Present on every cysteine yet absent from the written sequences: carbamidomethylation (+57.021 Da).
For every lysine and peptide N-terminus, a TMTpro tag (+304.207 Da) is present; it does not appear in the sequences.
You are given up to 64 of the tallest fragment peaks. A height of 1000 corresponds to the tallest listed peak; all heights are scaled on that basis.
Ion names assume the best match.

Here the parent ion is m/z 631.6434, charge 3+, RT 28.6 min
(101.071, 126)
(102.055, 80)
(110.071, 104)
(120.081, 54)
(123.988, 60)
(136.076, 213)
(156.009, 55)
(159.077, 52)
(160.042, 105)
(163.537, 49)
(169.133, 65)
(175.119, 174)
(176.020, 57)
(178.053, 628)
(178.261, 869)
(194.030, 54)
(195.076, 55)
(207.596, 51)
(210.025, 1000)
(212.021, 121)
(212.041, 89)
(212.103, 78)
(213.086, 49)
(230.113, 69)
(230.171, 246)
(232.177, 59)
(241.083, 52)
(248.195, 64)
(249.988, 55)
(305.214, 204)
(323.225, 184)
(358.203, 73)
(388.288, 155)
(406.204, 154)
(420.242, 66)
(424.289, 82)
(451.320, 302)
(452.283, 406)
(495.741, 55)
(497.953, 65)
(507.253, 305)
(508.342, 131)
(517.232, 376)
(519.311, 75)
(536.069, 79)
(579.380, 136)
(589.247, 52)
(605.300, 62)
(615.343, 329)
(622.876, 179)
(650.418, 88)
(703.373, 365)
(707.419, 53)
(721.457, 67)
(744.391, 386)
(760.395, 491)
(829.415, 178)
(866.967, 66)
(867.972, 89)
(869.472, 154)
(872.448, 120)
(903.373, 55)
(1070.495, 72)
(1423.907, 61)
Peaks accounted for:
| m/z | ion |
|---|---|
| 175.119 | y1 +R |
| 406.204 | y4 +SGS |
| 507.253 | y5 +T |
| 703.373 | y7 +PV |
| 760.395 | y8 +G |
| 452.283 | b1 +F |
| 615.343 | b2 +Y |
| 744.391 | b3 +E |
| 872.448 | b4 +Q |
| 424.289 | a1 |
| 101.071 | imm. Q |
| 102.055 | imm. E |
| 120.081 | imm. F |
| 136.076 | imm. Y |
| 305.214 | tag ion |
Call: FYEQM(+15.99)NGPVTSGSR
Confidence: 0.99
Lower-ranked matches: none
PTMs: oxidation on M5
Formula: C75[13C]7H126N20[15N]2O27S
Precursor error: +1.3 ppm
Share of listed intensity explained: 33%
Backbone bonds with an ion: 9 of 13
Protein: Elongation factor 1-delta (Eef1d, P57776)
Species: Mus musculus
Order not shown by the fragments: M5-N6, P8-V9, S11-S13

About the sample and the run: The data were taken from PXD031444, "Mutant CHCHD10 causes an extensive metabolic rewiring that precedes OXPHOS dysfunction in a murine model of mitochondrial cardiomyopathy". Sample species: Mus musculus. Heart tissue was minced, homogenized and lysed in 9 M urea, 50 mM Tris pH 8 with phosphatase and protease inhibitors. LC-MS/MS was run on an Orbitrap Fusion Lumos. Sample details: material: heart. The digest was prepared with trypsin. Mass spectrometer Orbitrap Fusion Lumos, fragmentation HCD.